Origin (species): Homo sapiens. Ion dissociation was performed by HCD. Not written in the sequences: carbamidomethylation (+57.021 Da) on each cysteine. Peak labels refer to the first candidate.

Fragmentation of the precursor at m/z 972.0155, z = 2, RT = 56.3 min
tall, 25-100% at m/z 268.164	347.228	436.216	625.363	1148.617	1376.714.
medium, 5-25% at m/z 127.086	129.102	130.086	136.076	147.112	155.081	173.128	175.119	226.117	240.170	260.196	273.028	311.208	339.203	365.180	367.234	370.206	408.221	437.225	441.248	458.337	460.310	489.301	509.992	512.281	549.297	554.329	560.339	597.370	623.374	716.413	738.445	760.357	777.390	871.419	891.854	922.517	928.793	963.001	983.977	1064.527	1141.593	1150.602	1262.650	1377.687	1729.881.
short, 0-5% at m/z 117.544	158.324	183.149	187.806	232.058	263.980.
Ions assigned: 147.11 (y1 +K) | 260.20 (y2 +I) | 347.23 (y3 +S) | 460.31 (y4 +L) | 623.37 (y5 +Y) | 922.52 (y8 +GLE) | 1148.62 (y10 +PE) | 1262.65 (y11 +N) | 1376.71 (y12 +N) | 155.08 (b2 +GP) | 268.16 (b3 +L) | 339.20 (b4 +A) | 129.10 (y1-H2O) | 130.09 (y1-NH3) | 436.22 (b5-NH3) | 549.30 (b6-NH3) | 777.39 (b8-NH3) | 127.09 (a2) | 240.17 (a3) | 311.21 (a4) | 963.00 (precursor-NH3^2+) | 136.08 (Imm-Y)
Assignment: GPLANLNNPEGLEYLSIK as its M+1 isotope [good, 90%]
Mods: none; Share of listed intensity explained: 58%; Order not fixed by the main ion series: G1-P2, N5-L6, P9-E10, G11-E13